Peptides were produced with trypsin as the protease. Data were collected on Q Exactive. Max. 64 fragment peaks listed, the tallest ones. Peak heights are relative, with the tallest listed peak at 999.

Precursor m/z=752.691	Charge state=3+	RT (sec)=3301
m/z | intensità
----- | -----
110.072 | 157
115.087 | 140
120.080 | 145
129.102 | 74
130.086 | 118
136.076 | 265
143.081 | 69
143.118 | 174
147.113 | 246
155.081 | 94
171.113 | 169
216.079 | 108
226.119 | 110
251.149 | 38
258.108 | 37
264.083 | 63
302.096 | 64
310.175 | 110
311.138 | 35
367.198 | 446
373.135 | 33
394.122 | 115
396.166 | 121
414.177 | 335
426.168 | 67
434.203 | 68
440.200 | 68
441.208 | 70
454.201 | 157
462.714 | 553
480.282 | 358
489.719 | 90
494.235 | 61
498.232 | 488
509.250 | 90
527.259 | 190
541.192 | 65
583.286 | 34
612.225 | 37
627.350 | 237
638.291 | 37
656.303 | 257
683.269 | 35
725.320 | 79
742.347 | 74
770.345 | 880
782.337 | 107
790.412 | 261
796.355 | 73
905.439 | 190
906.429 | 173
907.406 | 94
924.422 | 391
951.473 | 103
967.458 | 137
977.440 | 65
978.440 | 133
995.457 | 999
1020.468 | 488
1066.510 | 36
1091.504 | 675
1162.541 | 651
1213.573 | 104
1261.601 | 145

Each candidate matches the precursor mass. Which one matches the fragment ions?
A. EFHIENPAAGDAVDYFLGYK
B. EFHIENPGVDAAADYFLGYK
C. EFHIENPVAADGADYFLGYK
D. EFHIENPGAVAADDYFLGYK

EFHIENPGAVAADDYFLGYK, labeled D.

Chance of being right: 0.99
Interpreted peaks:
110.072: imm H
115.087: internal-AA-28
120.080: imm F
129.102: y(1)-18
130.086: y(1)-17
136.076: imm Y
143.081: internal-AA
143.118: internal-AV-28
147.113: y(1)
155.081: internal-PG
171.113: internal-AV
226.119: internal-PGA
251.149: internal-HI
258.108: internal-AAD
302.096: internal-ADD
310.175: y(2)
311.138: internal-YF
367.198: y(3)
373.135: internal-AADD
394.122: internal-DDY
396.166: b(3)-18
414.177: b(3)
426.168: internal-DYF
434.203: b(7)^2
454.201: b(8)-17^2
462.714: b(8)^2
480.282: y(4)
489.719: b(9)-17^2
494.235: internal-HIEN
498.232: b(9)^2
509.250: b(4)-18
527.259: b(4)
541.192: internal-DDYF
583.286: b(11)^2
627.350: y(5)
638.291: b(5)-18
656.303: b(5)
725.320: b(14)-17^2
742.347: a(6)
770.345: b(6)
790.412: y(6)
905.439: y(7)
924.422: b(8)
967.458: a(9)
977.440: b(9)-18
995.457: b(9)
1020.468: y(8)
1091.504: y(9)
1162.541: y(10)
1261.601: y(11)